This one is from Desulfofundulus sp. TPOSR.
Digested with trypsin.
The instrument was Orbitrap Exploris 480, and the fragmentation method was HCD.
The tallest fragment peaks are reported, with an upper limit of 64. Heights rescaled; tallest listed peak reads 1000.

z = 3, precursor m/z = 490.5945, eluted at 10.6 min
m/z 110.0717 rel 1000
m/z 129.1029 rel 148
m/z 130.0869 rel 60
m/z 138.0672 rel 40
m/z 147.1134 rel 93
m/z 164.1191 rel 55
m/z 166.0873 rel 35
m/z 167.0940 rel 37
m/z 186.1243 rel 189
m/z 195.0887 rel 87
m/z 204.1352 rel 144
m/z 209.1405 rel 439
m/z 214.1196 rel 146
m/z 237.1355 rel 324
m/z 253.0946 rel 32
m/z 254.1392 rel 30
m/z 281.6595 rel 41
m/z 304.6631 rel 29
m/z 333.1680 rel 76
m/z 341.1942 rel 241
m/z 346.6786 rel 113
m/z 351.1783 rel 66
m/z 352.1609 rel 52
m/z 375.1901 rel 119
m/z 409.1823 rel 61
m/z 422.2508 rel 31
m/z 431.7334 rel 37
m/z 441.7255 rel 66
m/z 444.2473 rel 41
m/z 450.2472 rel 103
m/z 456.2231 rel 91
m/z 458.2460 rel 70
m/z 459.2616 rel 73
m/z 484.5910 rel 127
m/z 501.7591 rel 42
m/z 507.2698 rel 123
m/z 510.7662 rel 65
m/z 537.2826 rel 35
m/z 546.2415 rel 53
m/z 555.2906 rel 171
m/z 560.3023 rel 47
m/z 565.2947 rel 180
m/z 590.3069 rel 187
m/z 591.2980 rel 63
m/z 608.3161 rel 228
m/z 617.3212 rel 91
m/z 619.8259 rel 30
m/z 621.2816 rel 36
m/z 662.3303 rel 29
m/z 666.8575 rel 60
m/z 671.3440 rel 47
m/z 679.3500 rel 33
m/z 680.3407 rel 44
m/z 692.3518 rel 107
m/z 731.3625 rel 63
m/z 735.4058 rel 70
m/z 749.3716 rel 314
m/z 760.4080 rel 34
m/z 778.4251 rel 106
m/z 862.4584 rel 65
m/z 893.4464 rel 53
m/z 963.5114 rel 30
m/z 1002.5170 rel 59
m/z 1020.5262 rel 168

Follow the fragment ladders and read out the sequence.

The precursor's neutral mass is 1468.762 Da, given m/z 490.5945 and charge 3+.

y-ion series, C-terminus onward, starting at 19.018 (water plus a proton):
y1 147.1134: +128.0956 = K
y2 204.1352: +57.0218 = G
y3 341.1942: +137.0590 = H
y4 456.2231: +115.0289 = D
y5 555.2906: +99.0675 = V
y6 692.3518: +137.0612 = H
y7 749.3716: +57.0198 = G
y8 862.4584: +113.0868 = L/I
y9 963.5114: +101.0530 = T
y10 1020.5262: +57.0148 = G
The whole peptide (MH+) lies 449.24 above the last y ion, matching an open gap

b series, reading in from the N-terminus, initial value a proton (1.007):
b2 237.1355: +236.1282 = a gap consistent with H + V
b3 351.1783: +114.0428 = N
b4 450.2472: +99.0689 = V
b5 507.2698: +57.0226 = G
b6 608.3161: +101.0463 = T
b8 778.4251: +170.1090 = a gap consistent with A + V, or G + L/I

These steps get as far as [gap 236.1282]NVGTLGHVDHGK, leaving the gaps open. L = Leu or Ile.

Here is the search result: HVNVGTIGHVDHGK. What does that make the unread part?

Gap 236.1282 -> HV (236.127)
Calculated mass 1468.754 Da; observed 1468.762 Da.

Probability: 99%
Annotated peaks: 110.0717 imm(H), 129.1029 y(1)-H2O, 130.0869 y(1)-NH3, 147.1134 y(1), 167.0940 int(GH-CO), 186.1243 y(2)-H2O, 195.0887 int(GH), 204.1352 y(2), 209.1405 a(2), 214.1196 int(VN), 237.1355 b(2), 253.0946 int(DH), 254.1392 b(5)^2+, 304.6631 b(6)^2+, 333.1680 b(3)-H2O, 341.1942 y(3), 346.6786 y(6)^2+, 351.1783 b(3), 352.1609 int(HVD), 375.1901 y(7)^2+, 409.1823 int(GHVD), 422.2508 a(4), 431.7334 y(8)^2+, 450.2472 b(4), 456.2231 y(4), 458.2460 b(9)^2+, 484.5910 parent-H2O^3+, 501.7591 y(10)-H2O^2+, 507.2698 b(5), 510.7662 y(10)^2+, 537.2826 y(5)-H2O, 555.2906 y(5), 560.3023 y(11)^2+, 565.2947 b(11)^2+, 590.3069 b(6)-H2O, 591.2980 b(6)-NH3, 608.3161 b(6), 617.3212 y(12)^2+, 662.3303 b(13)^2+, 666.8575 y(13)^2+, 692.3518 y(6), 731.3625 y(7)-H2O, 749.3716 y(7), 760.4080 b(8)-H2O, 778.4251 b(8), 862.4584 y(8), 963.5114 y(9), 1002.5170 y(10)-H2O, 1020.5262 y(10)